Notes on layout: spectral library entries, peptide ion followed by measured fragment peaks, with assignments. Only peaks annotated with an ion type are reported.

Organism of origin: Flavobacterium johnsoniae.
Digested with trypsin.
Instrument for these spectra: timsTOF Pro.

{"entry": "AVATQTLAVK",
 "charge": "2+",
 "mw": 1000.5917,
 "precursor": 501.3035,
 "mzs": [230.113, 286.175, 457.279, 531.351, 572.302, 642.376, 659.405, 667.378, 685.386, 739.395, 760.460, 813.474, 831.496],
 "intensities": [10, 12, 8, 12, 7, 1, 15, 16, 7, 7, 39, 14, 100],
 "label": ["internal-TQ", "internal-TLA", "y9-NH3 2+", "y5", "b6", "y6-NH3", "y6", "b7-H2O", "b7", "b8-NH3", "y7", "y8-H2O", "y8"]}
Confidence in the match: high

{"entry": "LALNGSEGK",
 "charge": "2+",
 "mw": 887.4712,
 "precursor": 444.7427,
 "mzs": [204.136, 299.175, 315.162, 333.171, 388.148, 420.212, 435.732, 459.211, 477.229, 573.265, 574.247, 591.275, 686.342, 704.356, 775.399],
 "intensities": [6, 4, 5, 22, 6, 7, 11, 8, 48, 2, 21, 90, 20, 100, 76],
 "label": ["y2", "internal-ALN", "y3-H2O", "y3", "internal-NGSE", "y4", "parent-H2O 2+", "y5-H2O", "y5", "y6-H2O", "y6-NH3", "y6", "y7-H2O", "y7", "y8"]}
Confidence in the match: high

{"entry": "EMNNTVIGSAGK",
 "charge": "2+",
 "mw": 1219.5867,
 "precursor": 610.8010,
 "mzs": [233.096, 357.122, 362.199, 419.223, 472.239, 489.173, 532.305, 546.281, 572.219, 631.375, 714.421, 732.429, 784.357, 846.478, 960.496, 1074.508],
 "intensities": [13, 9, 28, 100, 21, 8, 55, 13, 6, 68, 10, 65, 8, 28, 33, 11],
 "label": ["a2", "b3-H2O", "y4", "y5", "y10-NH3 2+", "b4", "y6", "y11 2+", "b5-H2O", "y7", "y8-H2O", "y8", "b7-H2O", "y9", "y10", "b11"]}
Confidence in the match: high